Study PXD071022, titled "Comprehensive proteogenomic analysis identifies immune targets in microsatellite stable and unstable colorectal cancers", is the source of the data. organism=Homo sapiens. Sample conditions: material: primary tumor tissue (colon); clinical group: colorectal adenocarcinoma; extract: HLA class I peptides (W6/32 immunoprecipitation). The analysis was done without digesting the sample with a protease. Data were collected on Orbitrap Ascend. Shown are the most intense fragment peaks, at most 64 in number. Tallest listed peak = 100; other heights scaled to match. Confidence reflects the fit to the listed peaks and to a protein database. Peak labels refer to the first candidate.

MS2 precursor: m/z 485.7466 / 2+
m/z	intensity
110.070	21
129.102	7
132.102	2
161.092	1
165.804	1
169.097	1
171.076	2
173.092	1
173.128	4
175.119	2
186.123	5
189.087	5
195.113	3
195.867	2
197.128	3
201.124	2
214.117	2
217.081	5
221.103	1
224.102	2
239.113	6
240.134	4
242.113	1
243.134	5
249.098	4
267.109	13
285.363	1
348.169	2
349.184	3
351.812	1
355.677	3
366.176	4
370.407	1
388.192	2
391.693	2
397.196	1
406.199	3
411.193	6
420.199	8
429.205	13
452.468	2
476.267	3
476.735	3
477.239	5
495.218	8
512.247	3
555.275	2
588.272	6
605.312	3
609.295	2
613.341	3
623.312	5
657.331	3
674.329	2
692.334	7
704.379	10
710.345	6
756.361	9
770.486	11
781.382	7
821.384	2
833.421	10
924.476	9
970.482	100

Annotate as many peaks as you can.
m/z 132.102: y1 +I
m/z 476.267: y4 +KSE
m/z 605.312: y5 +E
m/z 704.379: y6 +V
m/z 833.421: y7 +E
m/z 267.109: b2 +HE
m/z 366.176: b3 +V
m/z 495.218: b4 +E
m/z 623.312: b5 +K
m/z 710.345: b6 +S
m/z 355.677: b6^2
m/z 420.199: b7^2 +E
m/z 243.134: y2-H2O
m/z 249.098: b2-H2O
m/z 348.169: b3-H2O
m/z 692.334: b6-H2O
m/z 821.384: b7-H2O
m/z 411.193: b7-H2O^2
m/z 239.113: a2
m/z 476.735: parent-H2O^2
m/z 970.482: parent
m/z 110.070: imm(H)

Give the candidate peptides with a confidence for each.
#1 HEVEKSEI [99%]

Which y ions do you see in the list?
y1, y4, y5, y6 and y7.

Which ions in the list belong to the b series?
b2, b3, b4, b5, b6 and b7.